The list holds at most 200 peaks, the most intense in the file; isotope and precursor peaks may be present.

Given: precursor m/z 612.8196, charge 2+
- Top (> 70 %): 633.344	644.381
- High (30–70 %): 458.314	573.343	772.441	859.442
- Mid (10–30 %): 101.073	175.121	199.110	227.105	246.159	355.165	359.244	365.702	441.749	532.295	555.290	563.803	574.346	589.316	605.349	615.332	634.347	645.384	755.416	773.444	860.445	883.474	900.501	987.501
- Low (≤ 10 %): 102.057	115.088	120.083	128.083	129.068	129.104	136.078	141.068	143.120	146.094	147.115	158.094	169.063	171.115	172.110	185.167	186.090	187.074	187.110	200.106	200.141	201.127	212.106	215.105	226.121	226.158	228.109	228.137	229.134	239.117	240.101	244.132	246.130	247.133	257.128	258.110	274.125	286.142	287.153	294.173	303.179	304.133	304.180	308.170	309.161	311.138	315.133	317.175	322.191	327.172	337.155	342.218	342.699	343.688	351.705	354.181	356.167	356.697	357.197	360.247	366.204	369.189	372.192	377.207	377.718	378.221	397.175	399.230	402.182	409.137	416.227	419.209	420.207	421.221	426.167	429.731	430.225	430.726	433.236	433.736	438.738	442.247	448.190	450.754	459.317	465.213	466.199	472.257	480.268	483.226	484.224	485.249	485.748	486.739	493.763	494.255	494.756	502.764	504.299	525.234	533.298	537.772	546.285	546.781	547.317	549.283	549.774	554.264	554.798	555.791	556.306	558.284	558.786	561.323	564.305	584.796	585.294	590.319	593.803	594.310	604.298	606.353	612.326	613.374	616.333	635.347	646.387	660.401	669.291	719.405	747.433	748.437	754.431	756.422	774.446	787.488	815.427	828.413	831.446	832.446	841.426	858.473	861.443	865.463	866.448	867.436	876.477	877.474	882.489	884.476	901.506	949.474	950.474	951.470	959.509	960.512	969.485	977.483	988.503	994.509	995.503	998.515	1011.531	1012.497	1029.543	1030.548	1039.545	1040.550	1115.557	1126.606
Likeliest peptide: ANYESLGLTEK (90%)
Bonds covered: 8 of 10 | Protein: tRNA 5-hydroxyuridine methyltransferase (trmR, A0AAW9JVG7) | Residues: 105-115 | Taxon: Carnobacterium maltaromaticum | Order not fixed by the main ion series: A1-N2, G7-L8
Assignments: y8-NH3 at 859.442; y8-NH3 13C at 860.445; y7-NH3^2 at 365.702; y8-NH3^2 at 430.225; y1-H2O at 129.104; y7 at 747.433; b2 at 186.090; Imm-Y at 136.078; y8 at 876.477; y9 at 1039.545; y5 at 547.317; y8-NH3^2 13C at 430.726; y7-NH3^2 13C at 366.204; y1 at 147.115; a2 at 158.094; b2-NH3 at 169.063; y3 at 377.207; y8^2 at 438.738; y7 13C at 748.437; y8-NH3 13C2 at 861.443; b9 at 949.474; y9 13C at 1040.550; prec-NH3^2 at 604.298; y8-H2O at 858.473; y6-NH3^2 at 322.191; Imm-E at 102.057; y6 at 660.401; y8 13C at 877.474

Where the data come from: Digestion: trypsin. Instrument and fragmentation method: Q Exactive HF-X, HCD.